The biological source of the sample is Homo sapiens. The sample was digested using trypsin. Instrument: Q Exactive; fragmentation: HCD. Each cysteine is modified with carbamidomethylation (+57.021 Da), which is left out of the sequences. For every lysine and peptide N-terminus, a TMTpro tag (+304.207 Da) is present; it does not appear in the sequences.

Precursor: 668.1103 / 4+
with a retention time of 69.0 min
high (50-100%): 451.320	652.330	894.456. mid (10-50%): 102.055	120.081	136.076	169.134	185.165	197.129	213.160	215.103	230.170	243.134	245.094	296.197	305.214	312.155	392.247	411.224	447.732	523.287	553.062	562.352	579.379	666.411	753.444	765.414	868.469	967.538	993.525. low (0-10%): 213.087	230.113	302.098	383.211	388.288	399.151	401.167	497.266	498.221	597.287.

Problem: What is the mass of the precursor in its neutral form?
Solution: Result 2668.412 Da; calc: (m/z − 1.00728) × 4.

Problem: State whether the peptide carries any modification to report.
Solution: None to report.

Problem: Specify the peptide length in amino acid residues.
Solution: 19 residues in total.

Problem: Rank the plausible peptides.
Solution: SMEIEVLVDADPVVDSSQK
Certainty: 99%

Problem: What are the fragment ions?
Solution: imm. E (102.055) | internal PV-CO (169.134) | internal VL-CO (185.165) | internal PV (197.129) | internal DP (213.087) | internal VL (213.160) | internal VD (215.103) | internal EI (243.134) | internal PVV (296.197) | internal DAD (302.098) | cleaved tag (305.214) | internal DPV (312.155) | b1 (392.247) | internal DADP (399.151) | internal VDAD (401.167) | internal DPVV (411.224) | y1 (451.320) | b2 (523.287) | y2-NH3 (562.352) | y2 (579.379) | b3 (652.330) | y3 (666.411) | y4 (753.444) | b4 (765.414) | y5 (868.469) | b5 (894.456) | y6 (967.538) | b6 (993.525)

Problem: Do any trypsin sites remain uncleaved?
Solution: Missed sites: 0.